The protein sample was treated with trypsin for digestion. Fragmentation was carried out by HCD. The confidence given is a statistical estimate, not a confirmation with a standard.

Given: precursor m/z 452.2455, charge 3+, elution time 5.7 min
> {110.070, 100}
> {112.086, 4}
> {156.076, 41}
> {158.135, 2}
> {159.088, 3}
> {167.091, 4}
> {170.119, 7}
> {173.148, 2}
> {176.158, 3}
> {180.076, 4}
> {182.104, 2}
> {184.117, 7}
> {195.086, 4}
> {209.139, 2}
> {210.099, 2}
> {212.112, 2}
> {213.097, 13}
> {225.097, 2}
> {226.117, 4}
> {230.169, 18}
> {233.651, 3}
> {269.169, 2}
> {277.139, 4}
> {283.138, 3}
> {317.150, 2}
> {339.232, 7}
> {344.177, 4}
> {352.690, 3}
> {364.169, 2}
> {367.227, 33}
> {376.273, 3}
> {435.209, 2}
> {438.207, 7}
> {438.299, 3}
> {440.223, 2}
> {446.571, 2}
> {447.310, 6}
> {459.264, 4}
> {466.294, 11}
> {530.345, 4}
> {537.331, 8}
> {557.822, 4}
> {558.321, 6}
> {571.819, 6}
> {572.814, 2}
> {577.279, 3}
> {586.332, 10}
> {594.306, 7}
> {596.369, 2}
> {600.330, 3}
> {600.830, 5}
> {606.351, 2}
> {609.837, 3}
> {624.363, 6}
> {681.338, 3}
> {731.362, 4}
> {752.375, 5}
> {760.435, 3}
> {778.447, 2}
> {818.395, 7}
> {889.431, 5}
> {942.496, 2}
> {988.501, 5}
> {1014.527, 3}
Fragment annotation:
| m/z | ion |
|---|---|
| 156.076 | y1 |
| 213.097 | y2 |
| 438.207 | y4 |
| 594.306 | y5 |
| 731.362 | y6 |
| 818.395 | y7 |
| 889.431 | y8 |
| 988.501 | y9 |
| 367.227 | b1 |
| 184.117 | b1^2+ |
| 466.294 | b2 |
| 233.651 | b2^2+ |
| 537.331 | b3 |
| 269.169 | b3^2+ |
| 624.363 | b4 |
| 459.264 | b6^2+ |
| 571.819 | b8^2+ |
| 600.330 | b9^2+ |
| 195.086 | y2-H2O |
| 577.279 | y5-NH3 |
| 606.351 | b4-H2O |
| 339.232 | a1 |
| 438.299 | a2 |
| 596.369 | a4 |
| 446.571 | parent-NH3^3+ |
| 225.097 | internal-SH |
| 226.117 | internal-PQ |
| 283.138 | internal-PQG |
| 110.070 | imm(H) |
| 112.086 | imm(R-NH3) |
| 230.169 | intact tag |
| 600.830 | b9^2+ 13C |
Rank 1: [TMT6plex]-HVASHRPQGH (secure)
Mods: a TMT 6/10/11-plex tag on the N-terminus
Theoretical neutral mass: 1353.7217 Da
Bonds covered: 8 of 9
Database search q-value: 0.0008
Cleavage: one end was not made by the enzyme